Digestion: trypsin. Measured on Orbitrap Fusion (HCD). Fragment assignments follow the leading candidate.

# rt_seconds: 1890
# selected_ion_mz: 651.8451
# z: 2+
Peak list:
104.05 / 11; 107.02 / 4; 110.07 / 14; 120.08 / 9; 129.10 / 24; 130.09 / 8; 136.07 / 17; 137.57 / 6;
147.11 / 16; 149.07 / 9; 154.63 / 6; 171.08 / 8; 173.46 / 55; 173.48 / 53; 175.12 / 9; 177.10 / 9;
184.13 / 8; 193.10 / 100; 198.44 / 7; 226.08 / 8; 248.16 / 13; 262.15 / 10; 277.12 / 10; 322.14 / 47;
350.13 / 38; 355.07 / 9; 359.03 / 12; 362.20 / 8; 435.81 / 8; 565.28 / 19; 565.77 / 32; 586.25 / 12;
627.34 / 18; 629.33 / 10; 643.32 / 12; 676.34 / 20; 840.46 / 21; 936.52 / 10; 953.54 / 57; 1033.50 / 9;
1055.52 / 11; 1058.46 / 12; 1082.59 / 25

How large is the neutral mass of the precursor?
M = (m/z − 1.00728) × 2 = 1301.676 Da.

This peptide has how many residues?
The peptide is 11 residues long.

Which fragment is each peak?
y(1) (147.11) | y(2) (248.16) | y(3) (362.20) | y(6) (627.34) | y(8) (840.46) | y(9) (953.54) | y(10) (1082.59) | b(2) (350.13) | b(5) (676.34) | b(9) (1055.52) | y(1)-H2O (129.10) | y(1)-NH3 (130.09) | y(9)-NH3 (936.52) | a(1) (193.10) | a(2) (322.14) | Imm-Y (136.07)

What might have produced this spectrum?
(+57.02)-YELGRPPANTK
Reliability: probable

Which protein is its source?
40S ribosomal protein S8 (ROHU_014890, A0A498NR65), residues 936 to 946 (other genes whose proteins hold it: 3).

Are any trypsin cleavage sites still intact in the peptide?
The peptide contains none.

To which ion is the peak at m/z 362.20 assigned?
What appears at m/z 362.20 is y(3), namely the last 3 residues (NTK), charge 1+.